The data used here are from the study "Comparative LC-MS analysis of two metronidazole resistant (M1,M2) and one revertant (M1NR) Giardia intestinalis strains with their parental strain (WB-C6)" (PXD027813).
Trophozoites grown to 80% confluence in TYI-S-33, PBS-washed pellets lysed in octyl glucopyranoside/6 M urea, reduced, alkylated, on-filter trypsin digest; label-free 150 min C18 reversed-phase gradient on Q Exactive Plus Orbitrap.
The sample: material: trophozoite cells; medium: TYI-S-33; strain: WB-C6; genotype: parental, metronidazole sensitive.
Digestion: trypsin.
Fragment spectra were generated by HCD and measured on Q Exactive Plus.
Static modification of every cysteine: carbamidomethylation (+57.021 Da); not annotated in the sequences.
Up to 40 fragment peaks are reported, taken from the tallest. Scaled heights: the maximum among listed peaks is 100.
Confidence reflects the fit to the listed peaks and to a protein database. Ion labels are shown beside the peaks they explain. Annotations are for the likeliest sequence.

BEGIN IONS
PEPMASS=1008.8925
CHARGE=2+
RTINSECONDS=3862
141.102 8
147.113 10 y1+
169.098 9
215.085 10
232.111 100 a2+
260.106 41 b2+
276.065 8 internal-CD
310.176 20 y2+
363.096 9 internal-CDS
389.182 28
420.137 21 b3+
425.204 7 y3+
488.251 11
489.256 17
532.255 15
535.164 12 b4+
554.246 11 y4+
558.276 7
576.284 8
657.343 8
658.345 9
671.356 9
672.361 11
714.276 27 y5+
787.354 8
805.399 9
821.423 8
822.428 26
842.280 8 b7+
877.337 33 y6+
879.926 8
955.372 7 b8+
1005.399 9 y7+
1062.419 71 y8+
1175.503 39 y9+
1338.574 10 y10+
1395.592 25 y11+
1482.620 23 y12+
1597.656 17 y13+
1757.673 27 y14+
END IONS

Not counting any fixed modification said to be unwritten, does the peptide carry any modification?
No, none.

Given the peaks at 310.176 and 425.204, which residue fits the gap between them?
The residue mass of aspartate (D) is 115.027, which matches the gap of 115.028.

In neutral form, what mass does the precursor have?
2015.770 Da, which is the difference m/z − 1.00728 multiplied by 2.

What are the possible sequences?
{"CVCDSGYLGQYCEDYK": 0.99}

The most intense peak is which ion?
The identity of the m/z 232.111 peak is a2+: the first 2 residues (CV), charge 1+, minus CO.

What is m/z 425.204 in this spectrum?
It is y3+ at m/z 425.204: the last 3 residues (DYK), charge 1+.